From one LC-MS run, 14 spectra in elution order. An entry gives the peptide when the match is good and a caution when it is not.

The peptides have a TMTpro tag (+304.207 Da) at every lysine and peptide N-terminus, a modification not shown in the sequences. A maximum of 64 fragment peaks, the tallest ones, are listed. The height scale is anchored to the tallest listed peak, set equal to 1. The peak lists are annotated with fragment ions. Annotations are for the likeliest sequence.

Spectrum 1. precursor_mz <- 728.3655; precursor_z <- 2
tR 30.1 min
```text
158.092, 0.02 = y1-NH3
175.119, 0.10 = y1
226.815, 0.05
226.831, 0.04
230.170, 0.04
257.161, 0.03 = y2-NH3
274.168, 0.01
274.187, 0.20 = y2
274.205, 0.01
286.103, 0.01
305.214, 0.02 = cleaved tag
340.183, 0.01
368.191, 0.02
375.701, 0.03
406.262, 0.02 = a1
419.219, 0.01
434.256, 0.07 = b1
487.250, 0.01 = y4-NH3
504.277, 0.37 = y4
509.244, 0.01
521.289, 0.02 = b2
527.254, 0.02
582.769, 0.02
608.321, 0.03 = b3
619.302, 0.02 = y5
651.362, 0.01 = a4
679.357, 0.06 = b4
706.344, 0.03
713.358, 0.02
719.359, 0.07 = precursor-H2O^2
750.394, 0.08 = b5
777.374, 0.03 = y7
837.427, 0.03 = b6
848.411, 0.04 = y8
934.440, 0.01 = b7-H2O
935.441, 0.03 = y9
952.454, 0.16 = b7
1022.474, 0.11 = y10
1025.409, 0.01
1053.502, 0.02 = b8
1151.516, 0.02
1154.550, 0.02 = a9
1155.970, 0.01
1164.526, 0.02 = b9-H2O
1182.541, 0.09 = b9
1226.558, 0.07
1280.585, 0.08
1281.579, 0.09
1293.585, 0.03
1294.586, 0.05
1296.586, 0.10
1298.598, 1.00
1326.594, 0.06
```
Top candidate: ESSAASDTEVR (confidence 99%)
Calculated mass: 1454.7174 Da

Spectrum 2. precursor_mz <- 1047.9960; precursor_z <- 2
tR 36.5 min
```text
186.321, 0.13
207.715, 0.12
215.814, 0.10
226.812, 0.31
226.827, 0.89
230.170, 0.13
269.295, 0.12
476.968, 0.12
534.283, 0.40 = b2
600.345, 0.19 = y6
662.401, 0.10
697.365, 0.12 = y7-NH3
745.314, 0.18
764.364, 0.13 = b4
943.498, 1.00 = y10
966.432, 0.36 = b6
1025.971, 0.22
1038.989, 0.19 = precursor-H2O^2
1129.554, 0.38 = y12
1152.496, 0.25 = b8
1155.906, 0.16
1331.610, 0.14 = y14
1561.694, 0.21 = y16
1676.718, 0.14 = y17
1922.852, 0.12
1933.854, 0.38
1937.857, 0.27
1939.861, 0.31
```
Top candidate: NDETSDADGTANPTAGVR (confidence 90%)
Calculated mass: 2093.9786 Da

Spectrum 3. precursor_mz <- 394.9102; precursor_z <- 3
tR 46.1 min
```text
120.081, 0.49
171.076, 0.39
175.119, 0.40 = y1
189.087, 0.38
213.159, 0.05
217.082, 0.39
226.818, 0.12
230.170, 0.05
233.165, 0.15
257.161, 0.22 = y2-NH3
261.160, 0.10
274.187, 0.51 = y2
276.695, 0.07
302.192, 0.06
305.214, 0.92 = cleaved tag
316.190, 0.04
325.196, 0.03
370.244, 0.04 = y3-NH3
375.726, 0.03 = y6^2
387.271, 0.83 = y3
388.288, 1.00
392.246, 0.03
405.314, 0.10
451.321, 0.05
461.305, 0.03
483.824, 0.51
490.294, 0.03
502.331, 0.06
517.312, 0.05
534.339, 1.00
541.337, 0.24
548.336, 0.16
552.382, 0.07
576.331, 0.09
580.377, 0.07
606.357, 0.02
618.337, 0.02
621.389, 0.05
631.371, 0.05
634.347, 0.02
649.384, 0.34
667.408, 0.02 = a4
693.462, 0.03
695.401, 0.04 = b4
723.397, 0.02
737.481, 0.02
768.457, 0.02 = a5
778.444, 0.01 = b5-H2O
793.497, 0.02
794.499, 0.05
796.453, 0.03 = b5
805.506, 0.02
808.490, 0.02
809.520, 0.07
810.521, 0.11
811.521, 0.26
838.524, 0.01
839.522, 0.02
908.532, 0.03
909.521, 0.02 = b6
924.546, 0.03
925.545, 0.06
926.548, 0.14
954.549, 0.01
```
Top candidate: AGYVTIVR (confidence 95%)
Calculated mass: 1181.7093 Da

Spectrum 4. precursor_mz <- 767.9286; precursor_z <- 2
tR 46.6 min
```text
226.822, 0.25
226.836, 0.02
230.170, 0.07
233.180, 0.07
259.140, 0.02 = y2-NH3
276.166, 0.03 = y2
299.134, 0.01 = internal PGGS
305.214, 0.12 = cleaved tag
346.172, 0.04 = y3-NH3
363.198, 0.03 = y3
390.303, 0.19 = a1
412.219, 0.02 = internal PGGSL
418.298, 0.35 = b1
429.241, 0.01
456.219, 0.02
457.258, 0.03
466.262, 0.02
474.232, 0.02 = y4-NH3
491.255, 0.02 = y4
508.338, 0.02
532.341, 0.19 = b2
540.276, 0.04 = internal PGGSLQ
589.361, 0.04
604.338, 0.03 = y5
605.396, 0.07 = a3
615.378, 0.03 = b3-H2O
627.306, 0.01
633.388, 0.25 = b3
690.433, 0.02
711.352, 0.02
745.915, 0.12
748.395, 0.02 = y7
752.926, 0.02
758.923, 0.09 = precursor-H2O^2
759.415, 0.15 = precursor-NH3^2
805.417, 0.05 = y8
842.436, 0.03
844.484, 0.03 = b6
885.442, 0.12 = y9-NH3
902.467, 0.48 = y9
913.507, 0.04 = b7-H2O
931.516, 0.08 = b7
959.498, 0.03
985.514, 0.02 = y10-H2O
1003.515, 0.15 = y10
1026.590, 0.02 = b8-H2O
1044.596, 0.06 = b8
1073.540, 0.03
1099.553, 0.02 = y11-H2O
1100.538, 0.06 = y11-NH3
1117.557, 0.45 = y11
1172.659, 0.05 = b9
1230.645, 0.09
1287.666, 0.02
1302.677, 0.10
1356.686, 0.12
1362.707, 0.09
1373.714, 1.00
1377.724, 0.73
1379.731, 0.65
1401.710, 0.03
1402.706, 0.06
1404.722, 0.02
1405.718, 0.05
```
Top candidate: INTPGGSLQSTR (confidence 99%)
Calculated mass: 1533.8436 Da

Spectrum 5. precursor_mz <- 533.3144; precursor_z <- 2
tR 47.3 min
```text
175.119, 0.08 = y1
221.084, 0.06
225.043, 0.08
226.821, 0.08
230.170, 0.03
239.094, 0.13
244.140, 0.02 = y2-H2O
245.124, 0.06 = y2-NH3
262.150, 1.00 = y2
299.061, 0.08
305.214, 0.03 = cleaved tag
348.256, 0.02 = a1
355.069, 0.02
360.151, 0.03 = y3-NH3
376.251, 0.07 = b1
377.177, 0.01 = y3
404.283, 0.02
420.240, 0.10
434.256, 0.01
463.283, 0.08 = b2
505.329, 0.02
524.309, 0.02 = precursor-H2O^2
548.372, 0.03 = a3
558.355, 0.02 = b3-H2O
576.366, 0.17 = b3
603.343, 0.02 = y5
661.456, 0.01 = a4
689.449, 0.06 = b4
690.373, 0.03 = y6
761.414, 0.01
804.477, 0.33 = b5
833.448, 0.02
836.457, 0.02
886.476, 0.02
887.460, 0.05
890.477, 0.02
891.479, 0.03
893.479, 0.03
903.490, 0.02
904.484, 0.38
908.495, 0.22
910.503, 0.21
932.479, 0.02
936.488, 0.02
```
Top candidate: ASLIDSR (confidence 99%)
Calculated mass: 1064.6151 Da

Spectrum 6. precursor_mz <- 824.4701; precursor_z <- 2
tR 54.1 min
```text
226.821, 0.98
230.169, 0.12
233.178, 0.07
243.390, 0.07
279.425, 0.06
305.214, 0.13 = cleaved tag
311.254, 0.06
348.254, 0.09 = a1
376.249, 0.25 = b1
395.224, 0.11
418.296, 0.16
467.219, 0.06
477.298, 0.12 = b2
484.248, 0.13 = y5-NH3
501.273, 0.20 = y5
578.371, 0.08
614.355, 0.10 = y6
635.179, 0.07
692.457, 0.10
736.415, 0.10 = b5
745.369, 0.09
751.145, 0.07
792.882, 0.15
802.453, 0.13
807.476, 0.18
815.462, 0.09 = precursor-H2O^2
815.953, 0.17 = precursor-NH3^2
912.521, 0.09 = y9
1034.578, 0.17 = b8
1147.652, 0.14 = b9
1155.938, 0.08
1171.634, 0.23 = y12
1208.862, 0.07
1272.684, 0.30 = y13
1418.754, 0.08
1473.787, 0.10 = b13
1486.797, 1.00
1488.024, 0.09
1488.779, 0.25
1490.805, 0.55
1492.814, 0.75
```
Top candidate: ATGTTAINLPAGTR (confidence 90%)
Calculated mass: 1646.9276 Da

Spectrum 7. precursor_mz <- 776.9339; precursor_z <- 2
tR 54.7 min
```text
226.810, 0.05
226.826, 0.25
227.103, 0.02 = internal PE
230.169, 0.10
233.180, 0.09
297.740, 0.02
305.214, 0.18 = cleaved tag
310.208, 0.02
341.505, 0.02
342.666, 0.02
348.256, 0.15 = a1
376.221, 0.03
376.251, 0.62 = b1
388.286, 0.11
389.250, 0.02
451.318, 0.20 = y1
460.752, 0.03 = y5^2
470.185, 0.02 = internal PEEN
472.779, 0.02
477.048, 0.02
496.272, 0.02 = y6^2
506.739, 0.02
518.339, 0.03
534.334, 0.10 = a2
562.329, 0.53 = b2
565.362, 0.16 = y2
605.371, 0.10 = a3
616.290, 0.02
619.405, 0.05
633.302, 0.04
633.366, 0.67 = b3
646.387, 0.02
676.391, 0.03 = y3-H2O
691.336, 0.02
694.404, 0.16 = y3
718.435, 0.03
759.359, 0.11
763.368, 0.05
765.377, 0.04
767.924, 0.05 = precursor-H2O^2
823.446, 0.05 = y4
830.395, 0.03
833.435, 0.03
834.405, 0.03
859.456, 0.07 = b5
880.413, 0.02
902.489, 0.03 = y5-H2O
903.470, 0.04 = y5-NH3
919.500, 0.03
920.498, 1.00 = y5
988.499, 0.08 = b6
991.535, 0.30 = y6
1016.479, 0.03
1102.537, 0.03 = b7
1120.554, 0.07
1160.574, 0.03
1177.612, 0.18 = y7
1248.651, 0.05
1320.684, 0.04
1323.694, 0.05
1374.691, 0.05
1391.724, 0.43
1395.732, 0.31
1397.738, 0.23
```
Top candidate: AWAPEENK (confidence 99%)
Calculated mass: 1551.8542 Da

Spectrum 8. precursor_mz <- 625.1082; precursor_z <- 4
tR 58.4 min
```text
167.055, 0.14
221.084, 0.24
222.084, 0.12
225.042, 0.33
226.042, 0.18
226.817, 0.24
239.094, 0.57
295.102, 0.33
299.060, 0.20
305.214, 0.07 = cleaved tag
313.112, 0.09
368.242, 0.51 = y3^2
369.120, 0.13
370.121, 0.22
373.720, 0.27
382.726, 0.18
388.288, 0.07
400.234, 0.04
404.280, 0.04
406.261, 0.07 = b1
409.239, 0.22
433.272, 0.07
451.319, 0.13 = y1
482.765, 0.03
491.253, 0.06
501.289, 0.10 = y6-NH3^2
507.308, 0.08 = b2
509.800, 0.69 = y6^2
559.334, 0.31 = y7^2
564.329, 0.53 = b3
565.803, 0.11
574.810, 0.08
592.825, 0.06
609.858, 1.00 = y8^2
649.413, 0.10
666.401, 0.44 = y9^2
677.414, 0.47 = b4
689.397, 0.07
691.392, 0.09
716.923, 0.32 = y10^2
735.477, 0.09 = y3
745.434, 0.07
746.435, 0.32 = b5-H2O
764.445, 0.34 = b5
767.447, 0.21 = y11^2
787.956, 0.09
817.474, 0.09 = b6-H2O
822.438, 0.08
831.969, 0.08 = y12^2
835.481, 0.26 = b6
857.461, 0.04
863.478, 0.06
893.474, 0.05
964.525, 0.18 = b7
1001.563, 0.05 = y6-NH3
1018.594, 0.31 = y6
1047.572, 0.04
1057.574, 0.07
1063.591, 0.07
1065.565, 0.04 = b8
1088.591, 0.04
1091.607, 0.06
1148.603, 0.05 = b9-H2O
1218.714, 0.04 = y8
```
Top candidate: TTGLSAETTITVPADQRK (confidence 99%)
Calculated mass: 2496.4045 Da

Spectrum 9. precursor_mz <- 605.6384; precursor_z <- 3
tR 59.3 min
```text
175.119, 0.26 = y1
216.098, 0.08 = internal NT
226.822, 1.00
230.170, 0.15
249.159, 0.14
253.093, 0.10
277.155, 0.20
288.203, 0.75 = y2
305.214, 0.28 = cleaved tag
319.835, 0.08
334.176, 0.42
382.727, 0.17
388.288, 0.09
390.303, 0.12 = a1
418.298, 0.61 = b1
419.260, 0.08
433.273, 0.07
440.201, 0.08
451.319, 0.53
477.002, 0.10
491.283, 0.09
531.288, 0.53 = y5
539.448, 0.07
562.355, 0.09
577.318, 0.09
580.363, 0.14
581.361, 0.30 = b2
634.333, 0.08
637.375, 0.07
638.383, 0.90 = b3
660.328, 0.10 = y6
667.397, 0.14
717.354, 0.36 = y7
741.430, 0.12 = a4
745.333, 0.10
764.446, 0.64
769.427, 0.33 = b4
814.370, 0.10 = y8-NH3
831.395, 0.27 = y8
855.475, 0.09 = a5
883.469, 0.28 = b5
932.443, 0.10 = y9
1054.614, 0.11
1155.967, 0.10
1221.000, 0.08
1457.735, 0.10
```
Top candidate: IYGMNTNGEGADLR (confidence 99%)
Calculated mass: 1813.8953 Da

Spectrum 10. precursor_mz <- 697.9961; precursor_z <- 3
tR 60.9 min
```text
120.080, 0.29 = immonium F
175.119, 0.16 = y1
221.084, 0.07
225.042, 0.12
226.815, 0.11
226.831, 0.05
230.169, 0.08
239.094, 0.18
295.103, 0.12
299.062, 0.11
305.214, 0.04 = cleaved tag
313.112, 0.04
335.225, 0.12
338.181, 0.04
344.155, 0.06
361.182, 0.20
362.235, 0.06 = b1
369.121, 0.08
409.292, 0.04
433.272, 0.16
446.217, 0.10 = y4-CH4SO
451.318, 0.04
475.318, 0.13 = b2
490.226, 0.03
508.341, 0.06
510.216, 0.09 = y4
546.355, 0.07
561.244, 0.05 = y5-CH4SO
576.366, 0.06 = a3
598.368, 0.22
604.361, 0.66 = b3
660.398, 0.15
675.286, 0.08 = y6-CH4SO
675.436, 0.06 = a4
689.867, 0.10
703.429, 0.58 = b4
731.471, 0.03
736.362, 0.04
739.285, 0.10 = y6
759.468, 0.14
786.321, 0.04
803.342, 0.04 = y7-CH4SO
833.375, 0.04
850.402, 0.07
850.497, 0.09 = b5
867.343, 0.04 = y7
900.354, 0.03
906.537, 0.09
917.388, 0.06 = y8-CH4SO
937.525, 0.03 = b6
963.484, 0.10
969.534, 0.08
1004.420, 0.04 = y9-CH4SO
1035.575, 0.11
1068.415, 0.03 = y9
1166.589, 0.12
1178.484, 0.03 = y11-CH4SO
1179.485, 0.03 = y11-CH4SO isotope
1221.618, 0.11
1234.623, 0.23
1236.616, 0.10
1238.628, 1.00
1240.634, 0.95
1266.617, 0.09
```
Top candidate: GIEVFSSSNQNDGM[+15.9949]MR (confidence 60%); or GIEVFSSSNQNDGMM[+15.9949]R (confidence 40%)
Localization is not certain.
Likely also present: QLNVFEGER, charge 2, m/z 698.38; its peaks: 361.18 -> y3, 490.23 -> y4, 546.36 -> b2, 660.40 -> b3, 736.36 -> y6, 759.47 -> b4, 850.40 -> y7, 906.54 -> b5, 963.48 -> y8, 1035.58 -> b6

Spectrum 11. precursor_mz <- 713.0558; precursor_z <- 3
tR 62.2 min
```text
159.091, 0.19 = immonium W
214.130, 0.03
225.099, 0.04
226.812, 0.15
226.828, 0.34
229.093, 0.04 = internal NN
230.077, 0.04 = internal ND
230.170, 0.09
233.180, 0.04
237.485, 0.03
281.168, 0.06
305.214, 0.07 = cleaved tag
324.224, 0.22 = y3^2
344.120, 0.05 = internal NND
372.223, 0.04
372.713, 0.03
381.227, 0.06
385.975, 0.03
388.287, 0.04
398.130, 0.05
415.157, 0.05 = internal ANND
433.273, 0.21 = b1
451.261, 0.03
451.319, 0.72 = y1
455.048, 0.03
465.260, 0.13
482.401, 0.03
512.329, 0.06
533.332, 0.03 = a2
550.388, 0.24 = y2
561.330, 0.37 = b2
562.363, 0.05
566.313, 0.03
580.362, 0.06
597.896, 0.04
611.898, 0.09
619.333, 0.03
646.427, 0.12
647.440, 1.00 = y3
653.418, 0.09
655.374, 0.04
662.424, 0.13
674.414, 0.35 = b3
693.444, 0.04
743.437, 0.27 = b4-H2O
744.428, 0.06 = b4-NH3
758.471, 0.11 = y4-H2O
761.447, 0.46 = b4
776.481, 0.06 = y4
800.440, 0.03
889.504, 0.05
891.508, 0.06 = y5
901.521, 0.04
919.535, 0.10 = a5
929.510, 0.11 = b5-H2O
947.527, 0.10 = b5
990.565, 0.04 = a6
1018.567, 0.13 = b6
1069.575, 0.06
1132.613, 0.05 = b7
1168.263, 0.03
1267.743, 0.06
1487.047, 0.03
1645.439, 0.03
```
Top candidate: QQLSWANNDEPVK (confidence 99%)
Calculated mass: 2136.1461 Da

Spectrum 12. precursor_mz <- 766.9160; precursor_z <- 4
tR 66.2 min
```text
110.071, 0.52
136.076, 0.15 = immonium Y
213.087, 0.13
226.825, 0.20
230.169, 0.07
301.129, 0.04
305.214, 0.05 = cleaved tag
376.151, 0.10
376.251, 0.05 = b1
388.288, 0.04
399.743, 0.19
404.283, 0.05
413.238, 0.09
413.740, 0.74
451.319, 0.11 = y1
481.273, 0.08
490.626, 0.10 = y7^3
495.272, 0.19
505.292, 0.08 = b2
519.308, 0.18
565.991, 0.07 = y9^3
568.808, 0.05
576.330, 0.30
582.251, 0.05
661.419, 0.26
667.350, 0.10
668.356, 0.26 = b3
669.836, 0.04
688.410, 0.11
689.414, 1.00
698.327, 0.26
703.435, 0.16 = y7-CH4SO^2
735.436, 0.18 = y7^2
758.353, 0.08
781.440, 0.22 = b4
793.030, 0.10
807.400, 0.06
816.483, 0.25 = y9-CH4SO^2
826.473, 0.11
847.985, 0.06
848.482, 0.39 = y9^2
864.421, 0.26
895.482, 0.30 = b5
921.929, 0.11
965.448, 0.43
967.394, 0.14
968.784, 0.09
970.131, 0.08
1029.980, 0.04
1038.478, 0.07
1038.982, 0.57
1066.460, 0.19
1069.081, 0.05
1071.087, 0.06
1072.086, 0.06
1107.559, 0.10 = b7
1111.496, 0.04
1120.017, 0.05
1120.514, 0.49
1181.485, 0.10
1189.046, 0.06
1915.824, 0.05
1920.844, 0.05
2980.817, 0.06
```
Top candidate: AEYINPDYVPEPEKM[+15.9949]NVK (confidence 99%)
Calculated mass: 3063.6409 Da

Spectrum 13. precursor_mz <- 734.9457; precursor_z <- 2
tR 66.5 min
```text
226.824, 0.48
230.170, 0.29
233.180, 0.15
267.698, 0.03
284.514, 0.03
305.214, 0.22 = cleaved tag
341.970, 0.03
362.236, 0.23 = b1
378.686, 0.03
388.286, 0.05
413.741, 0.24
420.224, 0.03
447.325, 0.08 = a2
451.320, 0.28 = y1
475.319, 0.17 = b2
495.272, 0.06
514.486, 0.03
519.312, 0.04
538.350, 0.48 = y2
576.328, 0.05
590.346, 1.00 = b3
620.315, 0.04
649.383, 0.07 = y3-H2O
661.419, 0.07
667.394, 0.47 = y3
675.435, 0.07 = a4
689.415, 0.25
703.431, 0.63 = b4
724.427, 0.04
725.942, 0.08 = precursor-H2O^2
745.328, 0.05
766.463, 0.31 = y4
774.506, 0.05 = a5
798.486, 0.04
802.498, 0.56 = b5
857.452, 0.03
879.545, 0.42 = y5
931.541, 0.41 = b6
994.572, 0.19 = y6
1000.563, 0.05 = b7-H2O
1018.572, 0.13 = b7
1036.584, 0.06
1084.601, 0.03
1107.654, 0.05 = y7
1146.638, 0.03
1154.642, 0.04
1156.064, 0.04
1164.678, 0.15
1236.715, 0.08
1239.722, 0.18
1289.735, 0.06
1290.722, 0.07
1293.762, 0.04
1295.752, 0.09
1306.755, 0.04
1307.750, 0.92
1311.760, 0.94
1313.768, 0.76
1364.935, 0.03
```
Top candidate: GLDLVESK (confidence 99%)
Calculated mass: 1467.8794 Da

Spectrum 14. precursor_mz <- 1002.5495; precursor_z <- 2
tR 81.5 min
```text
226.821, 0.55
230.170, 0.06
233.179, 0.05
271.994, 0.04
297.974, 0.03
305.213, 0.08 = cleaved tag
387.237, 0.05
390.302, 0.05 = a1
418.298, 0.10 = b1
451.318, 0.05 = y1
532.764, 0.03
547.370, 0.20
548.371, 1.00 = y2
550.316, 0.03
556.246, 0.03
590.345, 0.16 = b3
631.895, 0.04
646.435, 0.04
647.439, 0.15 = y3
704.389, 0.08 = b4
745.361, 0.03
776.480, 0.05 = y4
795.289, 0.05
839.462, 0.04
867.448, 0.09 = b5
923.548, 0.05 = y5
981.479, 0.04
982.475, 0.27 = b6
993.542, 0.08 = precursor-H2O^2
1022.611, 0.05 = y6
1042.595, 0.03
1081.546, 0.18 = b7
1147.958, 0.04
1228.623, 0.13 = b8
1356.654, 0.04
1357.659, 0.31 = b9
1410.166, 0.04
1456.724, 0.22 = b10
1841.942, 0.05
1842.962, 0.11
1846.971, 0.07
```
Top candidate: LGDNYDVFEVPK (confidence 99%)
Calculated mass: 2003.0861 Da

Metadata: The sample was sourced from Bdellovibrio bacteriovorus HD100. Experimental condition: strain: HD100 and K-12 MG1655; material: cell pellet; genotype: wild type; medium: Ca/HEPES buffer. The proteins had been digested by trypsin. Instrument | Orbitrap Fusion Lumos.